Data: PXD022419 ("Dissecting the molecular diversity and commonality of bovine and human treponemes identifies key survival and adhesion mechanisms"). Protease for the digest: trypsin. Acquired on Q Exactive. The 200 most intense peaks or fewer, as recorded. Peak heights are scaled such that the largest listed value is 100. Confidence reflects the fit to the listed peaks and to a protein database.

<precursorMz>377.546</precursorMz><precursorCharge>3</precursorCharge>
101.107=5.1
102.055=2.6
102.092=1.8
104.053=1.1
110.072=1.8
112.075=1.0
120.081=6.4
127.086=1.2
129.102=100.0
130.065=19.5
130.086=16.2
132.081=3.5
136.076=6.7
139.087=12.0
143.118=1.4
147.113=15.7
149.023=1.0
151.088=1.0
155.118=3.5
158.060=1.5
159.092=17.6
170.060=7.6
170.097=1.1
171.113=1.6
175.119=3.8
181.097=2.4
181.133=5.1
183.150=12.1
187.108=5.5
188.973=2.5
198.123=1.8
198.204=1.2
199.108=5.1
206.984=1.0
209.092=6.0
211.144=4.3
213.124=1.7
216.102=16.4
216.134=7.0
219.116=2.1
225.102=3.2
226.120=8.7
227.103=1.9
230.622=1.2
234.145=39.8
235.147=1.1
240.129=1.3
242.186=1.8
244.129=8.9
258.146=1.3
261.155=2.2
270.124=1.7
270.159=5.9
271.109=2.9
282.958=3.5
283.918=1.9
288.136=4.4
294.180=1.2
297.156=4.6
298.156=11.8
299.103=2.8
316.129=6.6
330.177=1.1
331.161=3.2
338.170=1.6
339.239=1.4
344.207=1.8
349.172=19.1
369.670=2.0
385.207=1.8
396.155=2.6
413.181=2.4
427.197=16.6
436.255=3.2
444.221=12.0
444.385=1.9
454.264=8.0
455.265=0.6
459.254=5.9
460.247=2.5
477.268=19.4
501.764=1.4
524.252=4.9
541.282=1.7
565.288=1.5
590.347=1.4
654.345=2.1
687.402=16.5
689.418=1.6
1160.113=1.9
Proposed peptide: KWEPIKDSK
Reliability: 0.99
Molecular formula: C52H83N13O15
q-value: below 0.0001
Annotated peaks:
ion	m/z
a1	101.107
imm. E	102.055
y1-H2O	129.102
y1-NH3	130.086
y1	147.113
imm. W	159.092
y2-H2O	216.134
y4-NH3++	230.622
y2	234.145
y2 isotope	235.147
b2-NH3	298.156
y3-H2O	331.161
internal PIK	339.239
y6++	344.207
y3	349.172
internal WEP	413.181
b3-NH3	427.197
b3	444.221
internal PIKD	454.264
internal PIKD isotope	455.265
y4-H2O	459.254
y4-NH3	460.247
y4	477.268
y8++	501.764
b4-NH3	524.252
b4	541.282
y5	590.347
y6	687.402